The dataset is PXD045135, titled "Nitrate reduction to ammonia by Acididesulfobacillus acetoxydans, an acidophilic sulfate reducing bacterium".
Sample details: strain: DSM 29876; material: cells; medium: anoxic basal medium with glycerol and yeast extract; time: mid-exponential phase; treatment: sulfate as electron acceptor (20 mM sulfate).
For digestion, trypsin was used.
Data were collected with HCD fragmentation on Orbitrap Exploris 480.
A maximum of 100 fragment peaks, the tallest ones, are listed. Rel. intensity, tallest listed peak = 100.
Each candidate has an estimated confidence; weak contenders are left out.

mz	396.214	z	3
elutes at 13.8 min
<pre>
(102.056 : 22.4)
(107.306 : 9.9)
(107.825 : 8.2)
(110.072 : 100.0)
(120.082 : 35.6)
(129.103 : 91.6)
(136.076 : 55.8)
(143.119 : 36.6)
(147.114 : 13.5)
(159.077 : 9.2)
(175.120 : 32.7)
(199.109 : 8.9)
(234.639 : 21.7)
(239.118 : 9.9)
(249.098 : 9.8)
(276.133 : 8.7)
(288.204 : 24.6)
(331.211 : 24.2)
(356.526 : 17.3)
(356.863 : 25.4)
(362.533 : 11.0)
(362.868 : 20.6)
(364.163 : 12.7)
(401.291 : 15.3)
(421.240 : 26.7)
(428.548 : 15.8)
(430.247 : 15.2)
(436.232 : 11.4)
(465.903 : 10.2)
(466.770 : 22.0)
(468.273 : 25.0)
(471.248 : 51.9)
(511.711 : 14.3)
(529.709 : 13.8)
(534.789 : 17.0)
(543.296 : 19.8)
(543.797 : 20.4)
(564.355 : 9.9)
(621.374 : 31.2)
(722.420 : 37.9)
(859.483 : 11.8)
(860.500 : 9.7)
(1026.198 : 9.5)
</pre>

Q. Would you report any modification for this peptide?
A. No reportable modification.

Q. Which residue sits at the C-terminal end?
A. Residue: arginine (R).

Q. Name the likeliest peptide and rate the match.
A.
- TPEHTGYLLR: 0.99

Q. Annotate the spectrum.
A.
immonium E 102.056
immonium H 110.072
immonium Y 136.076
y1 175.120
b2 199.109
y2 288.204
y9+++ 362.533
internal-PEH 364.163
y3 401.291
y7-H2O++ 421.240
y7++ 430.247
y9-NH3++ 534.789
y9++ 543.296
y9++ iso1 543.797
y4 564.355
y5 621.374
y6 722.420
y7 859.483